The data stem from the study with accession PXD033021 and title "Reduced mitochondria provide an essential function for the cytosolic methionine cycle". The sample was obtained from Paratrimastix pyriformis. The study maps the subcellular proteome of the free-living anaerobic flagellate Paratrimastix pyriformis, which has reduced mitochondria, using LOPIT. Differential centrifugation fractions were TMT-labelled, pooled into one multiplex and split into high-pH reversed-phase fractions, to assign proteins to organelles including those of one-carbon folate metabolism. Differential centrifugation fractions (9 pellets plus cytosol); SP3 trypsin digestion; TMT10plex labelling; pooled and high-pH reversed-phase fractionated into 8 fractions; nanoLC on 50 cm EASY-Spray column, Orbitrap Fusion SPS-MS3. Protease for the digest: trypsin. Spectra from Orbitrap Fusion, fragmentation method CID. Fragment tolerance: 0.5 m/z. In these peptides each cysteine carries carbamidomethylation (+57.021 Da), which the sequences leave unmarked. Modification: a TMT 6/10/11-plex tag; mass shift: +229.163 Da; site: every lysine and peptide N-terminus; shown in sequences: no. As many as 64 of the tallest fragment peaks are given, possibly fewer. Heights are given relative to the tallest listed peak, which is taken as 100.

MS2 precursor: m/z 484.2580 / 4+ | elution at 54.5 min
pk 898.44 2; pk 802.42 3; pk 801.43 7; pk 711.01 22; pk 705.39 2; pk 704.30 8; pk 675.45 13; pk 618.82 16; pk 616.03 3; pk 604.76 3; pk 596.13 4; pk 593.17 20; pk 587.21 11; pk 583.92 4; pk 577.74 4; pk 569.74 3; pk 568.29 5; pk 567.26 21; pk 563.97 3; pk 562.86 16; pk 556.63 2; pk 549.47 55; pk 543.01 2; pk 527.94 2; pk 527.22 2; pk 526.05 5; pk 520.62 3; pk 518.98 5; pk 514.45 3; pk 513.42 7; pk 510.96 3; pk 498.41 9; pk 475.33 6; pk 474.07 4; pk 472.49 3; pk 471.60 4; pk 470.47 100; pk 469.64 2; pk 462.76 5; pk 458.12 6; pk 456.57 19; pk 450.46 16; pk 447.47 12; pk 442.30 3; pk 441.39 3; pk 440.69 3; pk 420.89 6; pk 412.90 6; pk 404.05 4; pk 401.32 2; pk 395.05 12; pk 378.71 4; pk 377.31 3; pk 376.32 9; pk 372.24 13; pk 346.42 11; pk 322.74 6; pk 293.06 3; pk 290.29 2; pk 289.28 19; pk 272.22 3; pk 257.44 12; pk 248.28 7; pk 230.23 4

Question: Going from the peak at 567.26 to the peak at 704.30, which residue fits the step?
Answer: That is a gap of 137.04, so it matches histidine (H) (residue mass 137.06).

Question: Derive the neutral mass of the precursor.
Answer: Result 1933.003 Da; calc: (m/z − 1.00728) × 4.

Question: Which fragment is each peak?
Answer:
m/z 289.28: y2
m/z 372.24: b4^2+
m/z 470.47: b6^2+
m/z 498.41: y8^2+ or b2-17
m/z 549.47: b12^3+
m/z 567.26: y4
m/z 568.29: y4 iso1
m/z 675.45: b10-18^2+
m/z 704.30: y5
m/z 705.39: y5 iso1
m/z 801.43: y6
m/z 802.42: y6 iso1
m/z 898.44: y7

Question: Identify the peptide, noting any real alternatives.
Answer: REEVPVPPPHYDNR
P(correct): 0.99
Competing matches: n/a